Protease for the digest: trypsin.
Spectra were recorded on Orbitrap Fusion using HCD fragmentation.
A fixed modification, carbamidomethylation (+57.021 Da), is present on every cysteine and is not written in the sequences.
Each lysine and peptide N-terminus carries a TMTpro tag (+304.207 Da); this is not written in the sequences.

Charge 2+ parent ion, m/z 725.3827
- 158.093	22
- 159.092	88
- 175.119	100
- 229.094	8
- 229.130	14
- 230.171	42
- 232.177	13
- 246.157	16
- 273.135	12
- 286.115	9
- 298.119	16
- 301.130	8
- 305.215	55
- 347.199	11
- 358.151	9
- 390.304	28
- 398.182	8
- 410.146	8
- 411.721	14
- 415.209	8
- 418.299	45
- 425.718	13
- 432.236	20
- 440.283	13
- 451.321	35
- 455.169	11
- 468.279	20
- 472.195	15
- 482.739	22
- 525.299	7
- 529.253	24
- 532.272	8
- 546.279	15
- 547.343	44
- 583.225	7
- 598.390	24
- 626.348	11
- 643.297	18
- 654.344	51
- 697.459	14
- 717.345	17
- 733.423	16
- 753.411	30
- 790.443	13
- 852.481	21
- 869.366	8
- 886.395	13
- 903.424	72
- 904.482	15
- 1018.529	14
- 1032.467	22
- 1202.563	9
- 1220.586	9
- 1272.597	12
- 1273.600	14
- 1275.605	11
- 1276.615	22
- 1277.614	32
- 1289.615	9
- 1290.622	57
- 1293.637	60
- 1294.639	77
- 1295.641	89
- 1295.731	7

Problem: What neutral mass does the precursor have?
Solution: Using (m/z − 1.00728) × 2, the mass is 1448.751 Da.

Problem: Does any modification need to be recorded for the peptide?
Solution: None to report.

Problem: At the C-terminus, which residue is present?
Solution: Arginine (R)

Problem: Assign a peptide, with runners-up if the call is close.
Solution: IEWGNNWAR
Match confidence: 0.99

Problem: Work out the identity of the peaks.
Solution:
158.093  y1-17
159.092  imm W
175.119  y1
229.094  internal-NN
229.130  y2-17
246.157  y2
273.135  internal-NW-28
286.115  internal-GNN
301.130  internal-NW
305.215  whole tag
358.151  internal-WGN
390.304  a1
415.209  y3-17
418.299  b1
432.236  y3
472.195  internal-WGNN
529.253  y4-17
546.279  y4
547.343  b2
643.297  y5-17
717.345  y6
733.423  b3
790.443  b4
886.395  y7-17
903.424  y7
904.482  b5
1018.529  b6
1032.467  y8

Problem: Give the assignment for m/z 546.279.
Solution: m/z 546.279 represents y4, namely the last 4 residues (NWAR), charge 1+.

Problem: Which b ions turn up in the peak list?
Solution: b1, b2, b3, b4, b5 and b6.

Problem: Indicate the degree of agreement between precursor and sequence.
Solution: The m/z calculates to 725.3815, so the error is +1.6 ppm.

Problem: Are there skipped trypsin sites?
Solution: Count: 0.